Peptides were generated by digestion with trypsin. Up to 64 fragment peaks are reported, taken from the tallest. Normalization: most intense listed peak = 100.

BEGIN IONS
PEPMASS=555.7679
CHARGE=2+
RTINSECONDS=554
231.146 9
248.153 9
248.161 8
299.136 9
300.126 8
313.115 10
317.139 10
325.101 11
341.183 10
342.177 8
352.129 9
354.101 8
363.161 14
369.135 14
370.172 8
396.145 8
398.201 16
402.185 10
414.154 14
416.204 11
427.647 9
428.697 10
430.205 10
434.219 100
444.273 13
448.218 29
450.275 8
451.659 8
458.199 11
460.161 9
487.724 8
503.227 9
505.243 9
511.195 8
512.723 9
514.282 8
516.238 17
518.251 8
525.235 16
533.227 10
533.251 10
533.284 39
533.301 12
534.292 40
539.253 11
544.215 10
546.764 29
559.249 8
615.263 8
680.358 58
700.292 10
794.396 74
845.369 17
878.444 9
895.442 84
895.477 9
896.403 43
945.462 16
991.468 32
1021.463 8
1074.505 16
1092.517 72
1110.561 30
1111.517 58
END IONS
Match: TNTNFVGETK
Chance of being right: 99%
Other contenders: none found
Modified residues: none
Precursor mass error: -12.6 ppm
Intensity explained: 42%
Bonds covered: 7 of 9
Measured neutral mass: 1109.521 Da
Order not shown by the fragments: G7-E8, T9-K10
Annotated peaks: y_2 (248.161), y_4 (434.219), y_5 (533.301), y_6 (680.358), y_7 (794.396), y_8 (895.442), y_8²⁺ (448.218), y_9²⁺ (505.243), b_3 (317.139), y_4-H2O (416.204), y_9-H2O (991.468), b_3-H2O (299.136), b_4-NH3 (414.154), b_8-H2O (845.369), precursor-H2O²⁺ (546.764), internal TNF (363.161)